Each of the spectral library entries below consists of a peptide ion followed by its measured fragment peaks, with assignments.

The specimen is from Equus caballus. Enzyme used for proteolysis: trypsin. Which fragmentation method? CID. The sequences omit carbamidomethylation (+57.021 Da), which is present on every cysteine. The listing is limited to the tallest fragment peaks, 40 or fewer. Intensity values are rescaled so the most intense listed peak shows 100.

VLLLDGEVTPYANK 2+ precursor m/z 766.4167
67.482, int 28.5
72.080, int 40.9 (imm V)
86.095, int 73.3 (imm L/I)
187.067, int 15.8
187.105, int 16.6
199.179, int 54.3
213.156, int 50.2 (b2)
242.113, int 15.5
274.156, int 46.8
326.243, int 93.9 (b3)
367.093, int 35.7
412.220, int 20.1
446.657, int 14.5
480.200, int 18.0
592.222, int 14.8
592.303, int 42.8 (y5)
627.326, int 18.4
632.853, int 16.5
684.354, int 40.5
687.377, int 16.9
693.346, int 16.6 (y6)
694.362, int 21.2
714.353, int 30.3
726.863, int 15.2
734.858, int 18.6
743.861, int 100.0
744.373, int 42.1
756.873, int 17.2
757.371, int 57.4
757.675, int 15.1
792.428, int 28.5 (y7)
832.392, int 18.6
896.504, int 25.2
901.520, int 28.5
908.442, int 27.0
968.436, int 27.9
976.973, int 15.7
978.484, int 31.5 (y9)
1093.504, int 20.0 (y10)
1266.678, int 28.2
Conf.: 99%